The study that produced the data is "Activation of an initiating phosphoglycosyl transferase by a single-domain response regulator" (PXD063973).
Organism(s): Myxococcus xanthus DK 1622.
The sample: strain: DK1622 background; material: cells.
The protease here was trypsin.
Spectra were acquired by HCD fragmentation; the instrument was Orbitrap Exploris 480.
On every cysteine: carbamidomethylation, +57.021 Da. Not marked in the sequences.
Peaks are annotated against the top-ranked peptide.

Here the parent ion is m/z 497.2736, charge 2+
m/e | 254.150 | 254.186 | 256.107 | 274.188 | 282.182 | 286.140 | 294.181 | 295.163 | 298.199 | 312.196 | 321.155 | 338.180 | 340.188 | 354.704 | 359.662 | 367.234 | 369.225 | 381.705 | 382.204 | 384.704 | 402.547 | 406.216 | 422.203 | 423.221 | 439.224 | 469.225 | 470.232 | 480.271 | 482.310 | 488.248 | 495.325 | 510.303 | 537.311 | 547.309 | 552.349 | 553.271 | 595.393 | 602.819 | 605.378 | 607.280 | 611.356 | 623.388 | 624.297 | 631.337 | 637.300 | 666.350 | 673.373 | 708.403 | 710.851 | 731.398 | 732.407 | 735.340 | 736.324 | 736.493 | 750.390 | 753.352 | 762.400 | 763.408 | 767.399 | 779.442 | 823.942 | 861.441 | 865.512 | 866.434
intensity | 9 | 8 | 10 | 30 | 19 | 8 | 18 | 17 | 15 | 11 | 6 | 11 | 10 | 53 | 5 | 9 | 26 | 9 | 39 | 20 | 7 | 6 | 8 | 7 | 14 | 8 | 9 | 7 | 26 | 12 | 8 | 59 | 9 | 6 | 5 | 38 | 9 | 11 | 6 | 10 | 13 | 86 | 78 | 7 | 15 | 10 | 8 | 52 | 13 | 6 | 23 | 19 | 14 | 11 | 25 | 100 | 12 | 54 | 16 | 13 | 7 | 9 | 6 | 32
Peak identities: y3 +PPR = 369.225, y4 +L = 482.310, y5 +E = 611.356, y6 +P = 708.403, y6++ = 354.704, y7 +A = 779.442, b3 +DVA = 286.140
Candidate sequences:
#1 DVAPELPPR	high
Modifications: none
Formula: C44H72N12O14
Calculated monoisotopic mass: 992.5291 Da
Mass error: +3.6 ppm
Explained intensity: 16%
Precursor neutral mass: 992.533 Da
Stretches of unproven order: D1-V2, P7-R9
Likely co-fragmented peptide: AGKGPVLLEANTYR [z=3] - y2 = 338.180, b6 = 510.303, y4 = 553.271, b7 = 623.388, y6 = 753.352, b9 = 865.512, y7 = 866.434